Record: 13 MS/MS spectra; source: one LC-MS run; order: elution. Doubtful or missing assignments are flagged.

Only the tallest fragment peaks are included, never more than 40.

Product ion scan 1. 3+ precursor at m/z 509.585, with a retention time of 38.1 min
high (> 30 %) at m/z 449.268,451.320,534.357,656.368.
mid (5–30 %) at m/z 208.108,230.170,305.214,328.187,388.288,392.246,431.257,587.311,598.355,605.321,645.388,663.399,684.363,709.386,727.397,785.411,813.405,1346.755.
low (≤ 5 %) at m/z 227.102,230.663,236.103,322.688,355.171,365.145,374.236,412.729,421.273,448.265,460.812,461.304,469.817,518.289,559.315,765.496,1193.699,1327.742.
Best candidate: (tmtpro)-SGSS(ph)PEM(ox)K(tmtpro) (0.80); or (tmtpro)-SGS(ph)SPEM(ox)K(tmtpro) (0.20)
Too few site-determining ions to place the modification firmly.
Interpreted peaks (first sequence):
m/z 305.214: cleaved tag
m/z 392.246: b1
m/z 412.729: y4^2
m/z 421.273: a2
m/z 431.257: b2-H2O
m/z 449.268: b2
m/z 451.320: y1
m/z 518.289: b3-H2O
m/z 534.357: y2-CH4SO
m/z 598.355: y2
m/z 605.321: b4-H3PO4
m/z 663.399: y3-CH4SO
m/z 709.386: y3-H2O
m/z 727.397: y3

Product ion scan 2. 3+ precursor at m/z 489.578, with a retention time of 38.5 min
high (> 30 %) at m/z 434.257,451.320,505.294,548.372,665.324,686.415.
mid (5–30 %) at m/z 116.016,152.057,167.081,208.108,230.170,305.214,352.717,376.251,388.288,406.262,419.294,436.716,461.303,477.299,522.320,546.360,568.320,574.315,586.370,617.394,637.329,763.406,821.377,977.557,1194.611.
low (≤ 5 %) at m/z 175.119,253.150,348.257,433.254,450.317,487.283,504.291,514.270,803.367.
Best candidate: (tmtpro)-EAC(cam)SS(ph)PK(tmtpro) (0.90); or (tmtpro)-EAC(cam)S(ph)SPK(tmtpro) (0.05)
Too few site-determining ions to place the modification firmly.
Interpreted peaks (first sequence):
m/z 305.214: cleaved tag
m/z 352.717: y4-H3PO4^2
m/z 406.262: a1
m/z 434.257: b1
m/z 451.320: y1
m/z 477.299: a2
m/z 487.283: b2-H2O
m/z 505.294: b2
m/z 548.372: y2
m/z 617.394: y3-H3PO4
m/z 637.329: a3
m/z 665.324: b3
m/z 821.377: b5-H3PO4

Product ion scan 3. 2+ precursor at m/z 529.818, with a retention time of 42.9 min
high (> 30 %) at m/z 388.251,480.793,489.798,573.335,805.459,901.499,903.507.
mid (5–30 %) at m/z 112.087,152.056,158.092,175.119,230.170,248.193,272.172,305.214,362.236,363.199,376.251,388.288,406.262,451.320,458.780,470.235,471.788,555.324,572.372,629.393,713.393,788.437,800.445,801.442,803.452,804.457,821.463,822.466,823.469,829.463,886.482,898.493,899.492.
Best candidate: (tmtpro)-GPIGPTGR (0.90)
Interpreted peaks:
m/z 112.087: Imm-R-NH3
m/z 158.092: y1-NH3
m/z 175.119: y1
m/z 305.214: cleaved tag
m/z 362.236: b1
m/z 470.235: y5-NH3
m/z 572.372: b3
m/z 629.393: b4

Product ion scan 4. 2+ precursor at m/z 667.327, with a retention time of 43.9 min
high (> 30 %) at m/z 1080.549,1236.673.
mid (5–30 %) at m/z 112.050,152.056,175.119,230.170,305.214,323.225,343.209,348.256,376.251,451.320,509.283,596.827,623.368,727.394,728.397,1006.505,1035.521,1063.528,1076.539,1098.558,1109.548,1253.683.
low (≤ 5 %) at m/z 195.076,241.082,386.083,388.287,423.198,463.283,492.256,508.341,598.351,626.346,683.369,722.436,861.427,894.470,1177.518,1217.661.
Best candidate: (tmtpro)-ASYTPS(ph)PAR (0.90)
Interpreted peaks:
m/z 175.119: y1
m/z 305.214: cleaved tag
m/z 343.209: y3
m/z 348.256: a1
m/z 376.251: b1
m/z 463.283: b2
m/z 509.283: y5-H3PO4
m/z 598.351: a3
m/z 626.346: b3
m/z 727.394: b4

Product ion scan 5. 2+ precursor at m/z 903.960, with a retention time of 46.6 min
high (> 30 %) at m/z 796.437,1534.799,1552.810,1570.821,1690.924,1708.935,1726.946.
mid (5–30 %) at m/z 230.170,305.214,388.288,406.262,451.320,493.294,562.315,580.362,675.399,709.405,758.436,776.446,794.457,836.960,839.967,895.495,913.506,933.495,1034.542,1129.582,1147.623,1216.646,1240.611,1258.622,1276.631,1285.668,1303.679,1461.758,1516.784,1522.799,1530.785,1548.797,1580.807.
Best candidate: (tmtpro)-TSS(ph)LTHSEEK(tmtpro) (0.98)
Interpreted peaks:
m/z 305.214: cleaved tag
m/z 406.262: b1
m/z 451.320: y1
m/z 493.294: b2
m/z 562.315: b3-H3PO4
m/z 580.362: y2
m/z 675.399: b4-H3PO4
m/z 709.405: y3
m/z 776.446: b5-H3PO4
m/z 796.437: y4
m/z 913.506: b6-H3PO4
m/z 933.495: y5
m/z 1034.542: y6
m/z 1129.582: b8-H3PO4
m/z 1147.623: y7
m/z 1216.646: y8-H3PO4
m/z 1258.622: b9-H3PO4
m/z 1303.679: y9-H3PO4

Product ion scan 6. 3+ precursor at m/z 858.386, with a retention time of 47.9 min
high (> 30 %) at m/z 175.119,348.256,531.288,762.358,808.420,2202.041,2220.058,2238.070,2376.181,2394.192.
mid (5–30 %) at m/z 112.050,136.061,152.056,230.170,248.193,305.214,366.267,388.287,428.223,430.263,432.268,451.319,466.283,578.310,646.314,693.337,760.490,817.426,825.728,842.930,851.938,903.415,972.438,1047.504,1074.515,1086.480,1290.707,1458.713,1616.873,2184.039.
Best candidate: (tmtpro)-GTDDS(ph)PK(tmtpro)NS(ph)QEDLQDR (0.99)
Interpreted peaks:
m/z 175.119: y1
m/z 305.214: cleaved tag
m/z 531.288: y4
m/z 578.310: b3
m/z 646.314: y5
m/z 693.337: b4
m/z 762.358: b5-H3PO4
m/z 808.420: y11-H3PO4^2
m/z 825.728: precursor-H3PO4^3
m/z 903.415: y7
m/z 972.438: y8-H3PO4
m/z 1086.480: y9-H3PO4

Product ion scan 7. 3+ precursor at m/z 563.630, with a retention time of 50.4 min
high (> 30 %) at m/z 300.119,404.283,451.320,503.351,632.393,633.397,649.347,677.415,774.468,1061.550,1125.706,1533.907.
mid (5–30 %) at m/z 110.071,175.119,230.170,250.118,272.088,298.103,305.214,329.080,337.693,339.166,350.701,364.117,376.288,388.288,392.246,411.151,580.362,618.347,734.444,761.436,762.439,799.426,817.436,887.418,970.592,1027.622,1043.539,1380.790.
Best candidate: (tmtpro)-SSTS(ph)PAPPEK(tmtpro) (0.65); or (tmtpro)-SS(ph)TSPAPPEK(tmtpro) (0.20); or (tmtpro)-SST(ph)SPAPPEK(tmtpro) (0.15)
Too few site-determining ions to place the modification firmly.
Interpreted peaks (first sequence):
m/z 305.214: cleaved tag
m/z 392.246: b1
m/z 451.320: y1
m/z 580.362: y2
m/z 649.347: b4-H3PO4
m/z 677.415: y3
m/z 774.468: y4
m/z 817.436: b6-H3PO4

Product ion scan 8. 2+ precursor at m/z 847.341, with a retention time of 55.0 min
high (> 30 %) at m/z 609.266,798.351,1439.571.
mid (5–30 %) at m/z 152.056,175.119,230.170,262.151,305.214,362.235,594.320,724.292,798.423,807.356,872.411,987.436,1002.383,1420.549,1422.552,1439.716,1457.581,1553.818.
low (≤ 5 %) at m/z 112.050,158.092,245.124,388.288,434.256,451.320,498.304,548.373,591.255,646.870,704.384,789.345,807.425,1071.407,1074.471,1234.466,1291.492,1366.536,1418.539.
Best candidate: (tmtpro)-GYS(ph)YDDSMESR (0.99)
Interpreted peaks:
m/z 158.092: y1-NH3
m/z 175.119: y1
m/z 245.124: y2-NH3
m/z 262.151: y2
m/z 305.214: cleaved tag
m/z 362.235: b1
m/z 591.255: y5-H2O
m/z 594.320: b3-H3PO4
m/z 609.266: y5
m/z 724.292: y6
m/z 798.351: precursor-H3PO4^2
m/z 872.411: b5-H3PO4
m/z 987.436: b6-H3PO4
m/z 1002.383: y8
m/z 1071.407: y9-H3PO4
m/z 1074.471: b7-H3PO4
m/z 1234.466: y10-H3PO4

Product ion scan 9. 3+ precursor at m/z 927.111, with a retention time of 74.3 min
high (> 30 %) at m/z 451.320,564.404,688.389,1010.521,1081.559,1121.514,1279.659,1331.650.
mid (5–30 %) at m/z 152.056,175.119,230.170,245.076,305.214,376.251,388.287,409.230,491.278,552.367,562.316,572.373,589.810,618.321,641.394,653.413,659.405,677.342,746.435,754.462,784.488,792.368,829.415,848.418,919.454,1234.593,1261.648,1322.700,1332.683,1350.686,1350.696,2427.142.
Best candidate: (tmtpro)-RDFASEAPTAPLSDAC(cam)PLS(ph)PHR (0.99)
Interpreted peaks:
m/z 175.119: y1
m/z 305.214: cleaved tag
m/z 409.230: y3
m/z 589.810: b8^2
m/z 688.389: y6-H3PO4
m/z 848.418: y7-H3PO4
m/z 919.454: y8-H3PO4
m/z 1010.521: b6
m/z 1081.559: b7
m/z 1121.514: y10-H3PO4
m/z 1261.648: b9-H2O
m/z 1279.659: b9
m/z 1322.700: a10
m/z 1331.650: y12-H3PO4
m/z 1332.683: b10-H2O
m/z 1350.696: b10

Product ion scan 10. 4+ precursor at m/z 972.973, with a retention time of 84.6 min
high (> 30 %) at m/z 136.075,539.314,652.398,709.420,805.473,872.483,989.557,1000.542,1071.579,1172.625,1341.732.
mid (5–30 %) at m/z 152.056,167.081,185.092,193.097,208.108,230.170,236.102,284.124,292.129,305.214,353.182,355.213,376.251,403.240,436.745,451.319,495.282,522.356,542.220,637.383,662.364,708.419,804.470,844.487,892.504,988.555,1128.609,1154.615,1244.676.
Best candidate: (tmtpro)-AYLGYQATPSGSSGSLSTSSSSS(ph)PPGTPSPADAK(tmtpro) (0.20); or (tmtpro)-AYLGYQATPS(ph)GSSGSLSTSSSSSPPGTPSPADAK(tmtpro) (0.10); or (tmtpro)-AYLGYQATPSGS(ph)SGSLSTSSSSSPPGTPSPADAK(tmtpro) (0.10); or (tmtpro)-AYLGYQATPSGSS(ph)GSLSTSSSSSPPGTPSPADAK(tmtpro) (0.10)
Too few site-determining ions to place the modification firmly.
Interpreted peaks (first sequence):
m/z 136.075: Imm-Y
m/z 167.081: int(PS-H2O)
m/z 185.092: int(PS)
m/z 284.124: int(PAD)
m/z 292.129: int(YQ)
m/z 305.214: cleaved tag
m/z 353.182: int(PPGT)
m/z 376.251: b1
m/z 403.240: y5^2
m/z 451.319: y1
m/z 495.282: y7^2
m/z 522.356: y2
m/z 539.314: b2
m/z 637.383: y3
m/z 652.398: b3
m/z 662.364: y11-H2O^2
m/z 708.419: y4
m/z 709.420: b4
m/z 805.473: y5
m/z 844.487: a5
m/z 872.483: b5
m/z 892.504: y6
m/z 989.557: y7
m/z 1000.542: b6
m/z 1071.579: b7
m/z 1154.615: b8-H2O
m/z 1172.625: b8
m/z 1244.676: y10
m/z 1341.732: y11

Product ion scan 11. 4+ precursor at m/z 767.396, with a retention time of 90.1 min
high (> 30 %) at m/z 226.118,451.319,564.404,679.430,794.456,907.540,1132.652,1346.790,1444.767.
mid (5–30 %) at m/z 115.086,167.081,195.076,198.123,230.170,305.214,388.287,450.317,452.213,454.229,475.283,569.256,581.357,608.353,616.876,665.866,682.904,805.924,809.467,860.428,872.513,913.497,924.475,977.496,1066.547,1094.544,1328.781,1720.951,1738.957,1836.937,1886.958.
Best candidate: (tmtpro)-TS(ph)PLK(tmtpro)DNPS(ph)PEPQLDDIK(tmtpro) (0.90); or (tmtpro)-T(ph)SPLK(tmtpro)DNPS(ph)PEPQLDDIK(tmtpro) (0.10)
Too few site-determining ions to place the modification firmly.
Interpreted peaks (first sequence):
m/z 198.123: int(PQ-CO)
m/z 226.118: int(PQ)
m/z 305.214: cleaved tag
m/z 451.319: y1
m/z 452.213: int(PEPQ)
m/z 454.229: int(PQLD)
m/z 475.283: b2-H3PO4
m/z 564.404: y2
m/z 569.256: int(PQLDD)
m/z 608.353: b5^2
m/z 616.876: b6-H3PO4^2
m/z 665.866: b6^2
m/z 679.430: y3
m/z 794.456: y4
m/z 805.924: b9-H3PO4^2
m/z 872.513: int(PLK(tmtpro)DN)
m/z 907.540: y5
m/z 1132.652: y7
m/z 1346.790: b7-H3PO4
m/z 1444.767: b7
m/z 1836.937: b11-H3PO4

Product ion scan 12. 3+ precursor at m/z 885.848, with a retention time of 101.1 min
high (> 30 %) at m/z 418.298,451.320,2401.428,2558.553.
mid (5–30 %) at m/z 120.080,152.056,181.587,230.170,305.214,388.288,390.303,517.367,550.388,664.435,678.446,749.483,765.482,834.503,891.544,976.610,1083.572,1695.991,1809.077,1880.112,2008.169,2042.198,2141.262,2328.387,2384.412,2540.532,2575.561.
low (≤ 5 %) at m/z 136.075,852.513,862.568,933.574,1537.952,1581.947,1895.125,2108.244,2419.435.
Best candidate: (tmtpro)-LVFTSVS(ph)K(tmtpro)ENIAQVK(tmtpro) (0.85); or (tmtpro)-LVFTS(ph)VSK(tmtpro)ENIAQVK(tmtpro) (0.10)
Too few site-determining ions to place the modification firmly.
Interpreted peaks (first sequence):
m/z 120.080: Imm-F
m/z 305.214: cleaved tag
m/z 390.303: a1
m/z 418.298: b1
m/z 451.320: y1
m/z 517.367: b2
m/z 550.388: y2
m/z 664.435: b3
m/z 678.446: y3
m/z 749.483: y4
m/z 765.482: b4
m/z 834.503: b5-H2O
m/z 852.513: b5
m/z 862.568: y5
m/z 933.574: b6-H2O
m/z 976.610: y6
m/z 1537.952: y8
m/z 1581.947: b9-H3PO4
m/z 1695.991: b10-H3PO4
m/z 1809.077: b11-H3PO4
m/z 1880.112: b12-H3PO4
m/z 2008.169: b13-H3PO4

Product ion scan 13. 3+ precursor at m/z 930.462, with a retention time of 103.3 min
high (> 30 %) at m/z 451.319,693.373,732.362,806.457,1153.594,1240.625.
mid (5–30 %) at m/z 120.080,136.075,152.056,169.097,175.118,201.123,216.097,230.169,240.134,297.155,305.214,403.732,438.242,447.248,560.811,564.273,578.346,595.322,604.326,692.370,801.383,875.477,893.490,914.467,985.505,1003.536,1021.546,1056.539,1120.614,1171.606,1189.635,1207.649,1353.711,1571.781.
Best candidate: (tmtpro)-SSVDLSQVSMLSPAALS(ph)PASSSQR (0.99)
Interpreted peaks:
m/z 169.097: int(PA)
m/z 175.118: y1
m/z 201.123: int(LS)
m/z 216.097: int(SQ)
m/z 240.134: int(PAA)
m/z 305.214: cleaved tag
m/z 564.273: y5
m/z 578.346: b3
m/z 693.373: b4
m/z 732.362: y7
m/z 801.383: y8-H3PO4
m/z 806.457: b5
m/z 875.477: b6-H2O
m/z 893.490: b6
m/z 914.467: y9-H3PO4
m/z 985.505: y10-H3PO4
m/z 1003.536: b7-H2O
m/z 1021.546: b7
m/z 1056.539: y11-H3PO4
m/z 1120.614: b8
m/z 1153.594: y12-H3PO4
m/z 1189.635: b9-H2O
m/z 1207.649: b9
m/z 1240.625: y13-H3PO4
m/z 1353.711: y14-H3PO4
m/z 1571.781: y16-H3PO4

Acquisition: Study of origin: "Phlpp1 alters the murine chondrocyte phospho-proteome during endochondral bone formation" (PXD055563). The specimen is from Mus musculus. Sample conditions: material: chondrocytes; extract: phosphopeptide enriched (Fe-NTA); fraction: 03. The digesting enzyme was trypsin. Acquired on Orbitrap Fusion Lumos.